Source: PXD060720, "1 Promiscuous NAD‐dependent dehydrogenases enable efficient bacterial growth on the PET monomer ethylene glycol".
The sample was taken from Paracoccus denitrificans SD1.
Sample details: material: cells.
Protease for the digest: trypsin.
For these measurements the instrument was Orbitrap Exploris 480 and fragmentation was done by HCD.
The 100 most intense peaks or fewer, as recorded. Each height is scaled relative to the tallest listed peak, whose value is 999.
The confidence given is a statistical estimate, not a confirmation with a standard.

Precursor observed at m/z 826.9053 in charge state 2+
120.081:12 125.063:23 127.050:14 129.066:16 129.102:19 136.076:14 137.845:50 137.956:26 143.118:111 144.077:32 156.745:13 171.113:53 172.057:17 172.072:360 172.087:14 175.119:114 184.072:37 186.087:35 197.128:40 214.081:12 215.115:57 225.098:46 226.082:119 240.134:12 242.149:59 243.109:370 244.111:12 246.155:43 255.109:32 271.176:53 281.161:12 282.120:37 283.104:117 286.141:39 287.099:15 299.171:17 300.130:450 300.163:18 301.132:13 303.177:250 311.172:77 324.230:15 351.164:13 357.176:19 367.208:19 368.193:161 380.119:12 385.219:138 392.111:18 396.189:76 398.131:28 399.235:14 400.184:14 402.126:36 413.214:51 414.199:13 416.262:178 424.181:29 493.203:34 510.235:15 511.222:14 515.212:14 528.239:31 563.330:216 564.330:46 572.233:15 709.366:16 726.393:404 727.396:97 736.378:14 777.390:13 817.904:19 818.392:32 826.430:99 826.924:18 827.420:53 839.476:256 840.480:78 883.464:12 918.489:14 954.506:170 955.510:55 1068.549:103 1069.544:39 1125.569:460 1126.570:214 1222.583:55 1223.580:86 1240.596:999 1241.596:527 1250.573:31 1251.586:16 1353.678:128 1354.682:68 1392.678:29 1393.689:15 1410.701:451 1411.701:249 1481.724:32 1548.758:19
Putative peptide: NGAGIDGNDIYFLGAR
Match probability: 0.99
Molecular formula: C72H109N21O24; Theoretical neutral mass: 1651.7954 Da; Error: +0.4 ppm; Bond coverage: 14 of 15; Protein's organism: Paracoccus denitrificans; Neutral mass: 1651.796 Da; Specificity: one end was not made by the enzyme; Order taken from the database: N1-G2
Explained peaks:
120.081: Imm-F
129.066: int(GA)
136.076: Imm-Y
143.118: int(GI-CO)
144.077: a_2+
171.113: int(GI)
172.072: b_2+
175.119: y_1+
186.087: int(GAG)
215.115: a_3+
225.098: b_3-H2O+
226.082: b_3-NH3+
242.149: int(AGI)
243.109: b_3+
244.111: b_3+ isotope
246.155: y_2+
282.120: b_4-H2O+
283.104: b_4-NH3+
286.141: int(GID)
287.099: int(DGN)
299.171: int(GAGI)
300.130: b_4+
301.132: b_4+ isotope
303.177: y_3+
357.176: int(AGID)
385.219: a_5+
396.189: b_5-NH3+
399.235: y_4-NH3+
400.184: int(IDGN)
402.126: int(DGND)
413.214: b_5+
416.262: y_4+
510.235: b_6-H2O+
528.239: b_6+
563.330: y_5+
564.330: y_5+ isotope
709.366: y_6-NH3+
726.393: y_6+
727.396: y_6+ isotope
817.904: precursor-H2O++
818.392: precursor-NH3++
839.476: y_7+
840.480: y_7+ isotope
954.506: y_8+
955.510: y_8+ isotope
1068.549: y_9+
1069.544: y_9+ isotope
1125.569: y_10+
1126.570: y_10+ isotope
1222.583: y_11-H2O+
1240.596: y_11+
1241.596: y_11+ isotope
1353.678: y_12+
1354.682: y_12+ isotope
1392.678: y_13-H2O+
1393.689: y_13-H2O+ isotope
1410.701: y_13+
1411.701: y_13+ isotope
1481.724: y_14+